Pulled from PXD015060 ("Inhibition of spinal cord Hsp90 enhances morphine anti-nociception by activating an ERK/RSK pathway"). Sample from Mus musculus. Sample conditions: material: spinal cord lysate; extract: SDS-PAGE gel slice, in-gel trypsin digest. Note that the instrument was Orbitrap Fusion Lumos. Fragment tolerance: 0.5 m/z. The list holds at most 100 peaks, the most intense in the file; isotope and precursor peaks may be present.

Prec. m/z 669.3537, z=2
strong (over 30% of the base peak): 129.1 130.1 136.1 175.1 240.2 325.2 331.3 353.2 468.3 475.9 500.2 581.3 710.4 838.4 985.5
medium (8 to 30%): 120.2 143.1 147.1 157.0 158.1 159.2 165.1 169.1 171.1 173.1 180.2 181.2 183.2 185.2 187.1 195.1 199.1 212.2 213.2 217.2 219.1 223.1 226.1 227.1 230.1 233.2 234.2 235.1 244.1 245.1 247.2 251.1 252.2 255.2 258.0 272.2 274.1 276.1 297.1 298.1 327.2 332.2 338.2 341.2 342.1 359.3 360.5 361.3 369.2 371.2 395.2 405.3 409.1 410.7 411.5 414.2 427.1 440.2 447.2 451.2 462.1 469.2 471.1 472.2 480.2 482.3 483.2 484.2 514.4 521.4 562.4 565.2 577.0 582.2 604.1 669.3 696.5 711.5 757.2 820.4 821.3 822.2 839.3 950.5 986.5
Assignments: 353.2 b3; 581.3 y5; 468.3 y4; 240.2 b2; 838.4 y7; 331.3 y3; 710.4 y6; 175.1 y1; 985.5 y8; 325.2 a3; 500.2 b4; 986.5 y8 13C; 711.5 y6 13C; 482.3 b4-H2O; 582.2 y5 13C; 274.1 y2; 469.2 y4 13C; 839.3 y7 13C; 451.2 y4-NH3; 120.2 F immonium; 223.1 b2-NH3; 212.2 a2
Suggested sequence: [-17.0265]-QQLFQELHGVR (99%)
Modifications: ammonia loss on the N-terminus; Elemental formula: C60H92N18O17; Calculated mass: 1336.6888 Da; Bond coverage: 9 of 10; Protein: Chaperone Ric-8A (Ric8a, Q3TIR3); Position in protein: 180-190; Observed mass: 1336.693 Da; Order taken from the database: Q1-Q2